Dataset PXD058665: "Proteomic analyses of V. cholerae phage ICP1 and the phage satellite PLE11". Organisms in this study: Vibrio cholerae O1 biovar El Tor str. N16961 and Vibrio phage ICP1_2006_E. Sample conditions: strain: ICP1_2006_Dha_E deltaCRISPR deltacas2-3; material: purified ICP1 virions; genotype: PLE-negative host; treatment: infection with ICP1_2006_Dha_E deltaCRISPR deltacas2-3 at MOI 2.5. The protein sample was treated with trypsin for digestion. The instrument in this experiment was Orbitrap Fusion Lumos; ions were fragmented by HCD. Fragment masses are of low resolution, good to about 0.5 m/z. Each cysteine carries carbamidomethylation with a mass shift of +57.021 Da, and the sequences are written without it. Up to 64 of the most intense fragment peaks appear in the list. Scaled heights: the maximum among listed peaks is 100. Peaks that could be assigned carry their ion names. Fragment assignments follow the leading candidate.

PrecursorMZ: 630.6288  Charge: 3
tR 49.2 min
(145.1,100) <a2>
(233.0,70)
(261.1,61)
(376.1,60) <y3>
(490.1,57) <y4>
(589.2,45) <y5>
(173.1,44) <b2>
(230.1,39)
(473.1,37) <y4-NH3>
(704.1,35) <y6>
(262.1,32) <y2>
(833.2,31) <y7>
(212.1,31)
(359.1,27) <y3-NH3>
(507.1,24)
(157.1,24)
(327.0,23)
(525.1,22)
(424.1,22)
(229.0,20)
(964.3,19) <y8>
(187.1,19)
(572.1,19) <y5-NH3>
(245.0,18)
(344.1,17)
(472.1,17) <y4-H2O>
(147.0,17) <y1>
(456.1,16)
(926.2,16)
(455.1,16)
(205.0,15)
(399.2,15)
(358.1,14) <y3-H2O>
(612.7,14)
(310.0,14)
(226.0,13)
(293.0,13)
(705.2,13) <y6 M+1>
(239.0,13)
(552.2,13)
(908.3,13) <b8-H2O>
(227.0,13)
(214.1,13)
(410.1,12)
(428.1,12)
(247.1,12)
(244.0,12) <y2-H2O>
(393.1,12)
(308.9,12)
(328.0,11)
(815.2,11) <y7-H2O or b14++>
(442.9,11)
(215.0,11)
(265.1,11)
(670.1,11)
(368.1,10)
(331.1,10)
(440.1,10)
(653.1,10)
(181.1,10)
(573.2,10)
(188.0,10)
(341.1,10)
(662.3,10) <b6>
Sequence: TATKPYYTMEDVNNDK (near certain)
Chemical formula: C81H124N20O30S | Explained intensity: 44% | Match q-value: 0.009 | From protein: Conserved structural protein (ORF84, F1D1A6) | Measured neutral mass: 1888.865 Da